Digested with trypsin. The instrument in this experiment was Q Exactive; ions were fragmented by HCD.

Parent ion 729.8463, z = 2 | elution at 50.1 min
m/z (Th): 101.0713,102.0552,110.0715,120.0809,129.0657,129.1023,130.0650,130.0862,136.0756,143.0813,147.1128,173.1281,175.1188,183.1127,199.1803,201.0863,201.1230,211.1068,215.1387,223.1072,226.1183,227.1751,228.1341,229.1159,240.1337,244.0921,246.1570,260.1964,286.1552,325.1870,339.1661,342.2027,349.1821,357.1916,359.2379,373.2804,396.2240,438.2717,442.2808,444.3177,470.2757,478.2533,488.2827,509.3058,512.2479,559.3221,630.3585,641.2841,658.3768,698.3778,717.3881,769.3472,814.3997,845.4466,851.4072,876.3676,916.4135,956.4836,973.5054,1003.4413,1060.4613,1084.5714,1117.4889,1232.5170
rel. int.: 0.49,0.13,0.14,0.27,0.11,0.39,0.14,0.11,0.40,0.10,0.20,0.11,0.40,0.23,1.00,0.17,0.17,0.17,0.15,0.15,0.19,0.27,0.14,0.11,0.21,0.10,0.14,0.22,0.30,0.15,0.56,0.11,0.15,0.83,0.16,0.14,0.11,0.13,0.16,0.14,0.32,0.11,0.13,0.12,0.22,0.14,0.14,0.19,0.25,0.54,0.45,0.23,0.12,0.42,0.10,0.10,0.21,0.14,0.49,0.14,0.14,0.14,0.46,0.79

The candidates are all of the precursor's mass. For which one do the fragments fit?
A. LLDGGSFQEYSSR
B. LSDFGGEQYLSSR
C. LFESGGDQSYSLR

A, i.e. LLDGGSFQEYSSR.

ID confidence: very strong
Matched peaks:
imm. Q: 101.0713
imm. E: 102.0552
imm. F: 120.0809
imm. Y: 136.0756
y1: 175.1188
a2: 199.1803
b2: 227.1751
b3: 342.2027
y3: 349.1821
y4: 512.2479
y5: 641.2841
y6: 769.3472
y7: 916.4135
y8: 1003.4413
y9: 1060.4613
y10: 1117.4889
y11: 1232.5170